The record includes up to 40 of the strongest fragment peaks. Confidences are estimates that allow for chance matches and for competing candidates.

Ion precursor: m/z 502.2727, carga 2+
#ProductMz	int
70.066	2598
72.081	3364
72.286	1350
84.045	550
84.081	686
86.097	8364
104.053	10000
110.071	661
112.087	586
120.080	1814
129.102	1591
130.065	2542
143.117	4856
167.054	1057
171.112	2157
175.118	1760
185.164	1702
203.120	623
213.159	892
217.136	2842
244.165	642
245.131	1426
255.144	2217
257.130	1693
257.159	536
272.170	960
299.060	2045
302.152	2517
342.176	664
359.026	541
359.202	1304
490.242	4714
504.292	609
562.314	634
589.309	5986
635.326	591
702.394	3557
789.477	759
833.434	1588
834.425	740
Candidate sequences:
- GLMLVMSPR - 0.99
Calculated monoisotopic mass: 1002.5354 Da | Mass error: -4.6 ppm | Backbone bonds with an ion: 7 of 8 | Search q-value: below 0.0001 | Organism: Nitrospira moscoviensis | Order not shown by the fragments: G1-L2
Peak annotations:
m/z 175.12: y1
m/z 272.17: y2
m/z 359.20: y3
m/z 490.24: y4
m/z 589.31: y5
m/z 702.39: y6
m/z 833.43: y7
m/z 171.11: b2
m/z 302.15: b3
m/z 255.14: y2-NH3
m/z 342.18: y3-NH3
m/z 143.12: a2
m/z 185.16: int. LV-CO
m/z 213.16: int. LV
m/z 217.14: int. LM-CO
m/z 245.13: int. LM
m/z 70.07: imm. P
m/z 72.08: imm. V
m/z 86.10: imm. L/I
m/z 104.05: imm. M
m/z 112.09: imm. R-NH3

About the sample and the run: The biological source of the sample is Nitrospira moscoviensis. Conditions of this sample: run type: fraction series; strain: M-1; genome: NZ_CP011801.1; material: cells; medium: NOB mineral salts medium with nitrite; setting: membrane bioreactor, steady state; extract: soluble protein fraction, high pH reversed-phase fractionated; fraction: high pH fraction 8. Digestion was done with trypsin. Spectrometer: Q Exactive.